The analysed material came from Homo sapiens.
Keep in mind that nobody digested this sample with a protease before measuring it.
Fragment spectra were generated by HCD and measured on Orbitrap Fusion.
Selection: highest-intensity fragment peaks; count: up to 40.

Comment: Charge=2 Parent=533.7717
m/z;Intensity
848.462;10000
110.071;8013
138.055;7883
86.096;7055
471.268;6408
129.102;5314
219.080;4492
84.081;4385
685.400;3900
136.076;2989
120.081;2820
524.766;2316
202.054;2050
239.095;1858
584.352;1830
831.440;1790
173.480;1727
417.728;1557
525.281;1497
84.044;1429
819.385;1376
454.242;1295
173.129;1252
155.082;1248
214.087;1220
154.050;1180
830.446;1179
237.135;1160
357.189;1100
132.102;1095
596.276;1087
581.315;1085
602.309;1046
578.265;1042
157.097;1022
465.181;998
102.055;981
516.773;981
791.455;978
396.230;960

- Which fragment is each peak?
  471.268,y(4)
584.352,y(5) +L
685.400,y(6) +T
848.462,y(7) +Y
219.080,b(2) +AM(+15.99)
596.276,b(5) +YTL
357.189,y(3)-NH3
454.242,y(4)-NH3
830.446,y(7)-H2O
831.440,y(7)-NH3
155.082,b(2)-CH4SO
465.181,b(4)-H2O
578.265,b(5)-H2O
524.766,parent-H2O++
84.044,imm Q-NH3
86.096,imm L/I
136.076,imm Y

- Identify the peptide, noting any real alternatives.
  AM(+15.99)YTLPRQA 99%